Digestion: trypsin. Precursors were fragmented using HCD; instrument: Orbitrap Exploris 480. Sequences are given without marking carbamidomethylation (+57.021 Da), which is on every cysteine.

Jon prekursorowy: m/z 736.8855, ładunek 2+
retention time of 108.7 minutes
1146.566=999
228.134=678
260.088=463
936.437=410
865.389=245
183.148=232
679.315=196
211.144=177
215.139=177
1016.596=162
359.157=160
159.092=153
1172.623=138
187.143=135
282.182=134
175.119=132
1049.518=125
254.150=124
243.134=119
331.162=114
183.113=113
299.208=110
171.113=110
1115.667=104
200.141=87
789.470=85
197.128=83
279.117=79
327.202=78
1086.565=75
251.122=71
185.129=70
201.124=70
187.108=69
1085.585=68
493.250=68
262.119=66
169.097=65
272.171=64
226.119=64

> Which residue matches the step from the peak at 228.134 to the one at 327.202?
Subtraction gives 99.068, which matches the residue mass of valine (V) (99.068).

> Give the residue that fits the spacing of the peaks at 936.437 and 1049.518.
Taking the difference yields 113.081, in agreement with leucine or isoleucine (L/I), residue mass 113.084.

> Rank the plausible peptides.
- AGVVPLAWGENGFR [0.99]

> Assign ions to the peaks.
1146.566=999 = y10
228.134=678 = b3
260.088=463 = n/a
936.437=410 = y8
865.389=245 = y7
183.148=232 = int PL-CO
679.315=196 = y6
211.144=177 = int PL
215.139=177 = n/a
1016.596=162 = n/a
359.157=160 = n/a
159.092=153 = W immonium
1172.623=138 = n/a
187.143=135 = n/a
282.182=134 = int PLA
175.119=132 = y1
1049.518=125 = y9
254.150=124 = n/a
243.134=119 = n/a
331.162=114 = n/a
183.113=113 = n/a
299.208=110 = a4
171.113=110 = n/a
1115.667=104 = n/a
200.141=87 = a3
789.470=85 = n/a
197.128=83 = int VP
279.117=79 = n/a
327.202=78 = b4
1086.565=75 = n/a
251.122=71 = n/a
185.129=70 = int LA
201.124=70 = n/a
187.108=69 = n/a
1085.585=68 = n/a
493.250=68 = y4
262.119=66 = n/a
169.097=65 = n/a
272.171=64 = n/a
226.119=64 = n/a
Likely also present: SGDVVNLDITVITK/2 at m/z 737.41, with b3 = 260.09, b4 = 359.16, y7 = 789.47, y9 = 1016.60, y10 = 1115.67